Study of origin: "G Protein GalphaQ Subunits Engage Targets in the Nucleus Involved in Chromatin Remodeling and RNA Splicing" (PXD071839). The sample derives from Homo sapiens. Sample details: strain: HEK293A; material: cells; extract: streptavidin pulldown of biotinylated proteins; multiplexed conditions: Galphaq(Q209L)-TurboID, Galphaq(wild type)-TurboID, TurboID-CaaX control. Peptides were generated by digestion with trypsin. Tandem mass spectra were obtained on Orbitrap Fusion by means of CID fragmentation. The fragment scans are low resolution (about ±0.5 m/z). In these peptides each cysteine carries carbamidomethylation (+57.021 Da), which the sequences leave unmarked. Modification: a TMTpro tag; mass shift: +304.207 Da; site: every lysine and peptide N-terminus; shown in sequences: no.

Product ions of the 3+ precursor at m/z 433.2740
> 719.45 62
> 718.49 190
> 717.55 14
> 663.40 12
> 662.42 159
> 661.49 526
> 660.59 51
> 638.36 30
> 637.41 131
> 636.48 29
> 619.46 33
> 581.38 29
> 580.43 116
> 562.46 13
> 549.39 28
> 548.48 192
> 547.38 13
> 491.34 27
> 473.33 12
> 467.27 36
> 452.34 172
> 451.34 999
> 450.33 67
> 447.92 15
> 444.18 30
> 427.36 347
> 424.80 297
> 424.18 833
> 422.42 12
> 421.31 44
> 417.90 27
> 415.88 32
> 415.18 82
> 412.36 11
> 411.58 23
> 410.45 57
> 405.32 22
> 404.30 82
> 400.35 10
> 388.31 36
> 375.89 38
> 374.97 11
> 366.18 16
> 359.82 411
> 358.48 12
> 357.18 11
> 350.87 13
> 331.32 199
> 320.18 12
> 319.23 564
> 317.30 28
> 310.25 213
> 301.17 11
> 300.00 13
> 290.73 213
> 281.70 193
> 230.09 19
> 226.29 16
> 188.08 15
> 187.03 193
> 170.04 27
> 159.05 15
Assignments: 451.34 y1 | 580.43 y2 | 290.73 y2^2+ | 637.41 y3 | 319.23 y3^2+ | 375.89 y4^2+ | 491.34 b2 | 548.48 b3 | 661.49 b4 | 331.32 b4^2+ | 718.49 b5 | 359.82 b5^2+ | 424.18 b6^2+ | 619.46 y3-H2O | 404.30 b1 or y5^2+ | 427.36 parent-H2O^3+ | 452.34 y1 isotope | 549.39 b3 isotope | 581.38 y2 isotope | 638.36 y3 isotope | 662.42 b4 isotope | 719.45 b5 isotope
Candidates:
1. VSGLGEK [confident]
PTMs: only the fixed ones; Elemental formula: C45[13C]14H102N10[15N]4O17; Calculated monoisotopic mass: 1296.7898 Da; Error: +7.9 ppm; Matched intensity: 75%; Species: Homo sapiens